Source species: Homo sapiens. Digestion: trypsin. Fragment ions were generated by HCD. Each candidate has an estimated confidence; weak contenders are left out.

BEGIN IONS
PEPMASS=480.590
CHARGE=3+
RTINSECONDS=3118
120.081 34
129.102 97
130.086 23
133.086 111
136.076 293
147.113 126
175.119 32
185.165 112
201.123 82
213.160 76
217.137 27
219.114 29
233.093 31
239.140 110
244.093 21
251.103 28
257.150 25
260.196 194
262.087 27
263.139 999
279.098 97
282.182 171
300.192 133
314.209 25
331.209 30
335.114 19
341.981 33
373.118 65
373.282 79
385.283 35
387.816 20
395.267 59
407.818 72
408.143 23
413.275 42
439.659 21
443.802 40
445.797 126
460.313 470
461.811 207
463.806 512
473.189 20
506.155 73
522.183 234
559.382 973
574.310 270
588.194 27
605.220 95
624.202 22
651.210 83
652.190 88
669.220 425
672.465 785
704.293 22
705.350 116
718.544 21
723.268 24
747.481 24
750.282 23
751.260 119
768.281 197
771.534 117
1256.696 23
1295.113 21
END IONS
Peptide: YDENM(ox)VLVSLLK [probable]
Intensity explained: 63%
Backbone bonds with an ion: 10 of 11
Protein: Ubiquitin-like modifier-activating enzyme ATG7 (ATG7, O95352)
Protein positions: 203-214
Stretches of unproven order: Y1-D2
Assigned peaks:
m/z 129.102: y1-H2O
m/z 130.086: y1-NH3
m/z 136.076: imm(Y)
m/z 147.113: y1
m/z 185.165: VL-CO internal
m/z 201.123: SL internal
m/z 213.160: VL internal
m/z 244.093: EN internal
m/z 251.103: a2
m/z 260.196: y2
m/z 262.087: NM(ox) internal
m/z 279.098: b2
m/z 282.182: LVS-H2O internal
m/z 300.192: LVS internal
m/z 314.209: SLL internal
m/z 373.282: y3
m/z 408.143: b3
m/z 413.275: LVSL internal
m/z 460.313: y4
m/z 506.155: DENM(ox) internal
m/z 522.183: b4
m/z 559.382: y5
m/z 605.220: b5-CH4SO
m/z 651.210: b5-H2O
m/z 652.190: b5-NH3
m/z 669.220: b5
m/z 672.465: y6
m/z 704.293: b6-CH4SO
m/z 750.282: b6-H2O
m/z 751.260: b6-NH3
m/z 768.281: b6
m/z 771.534: y7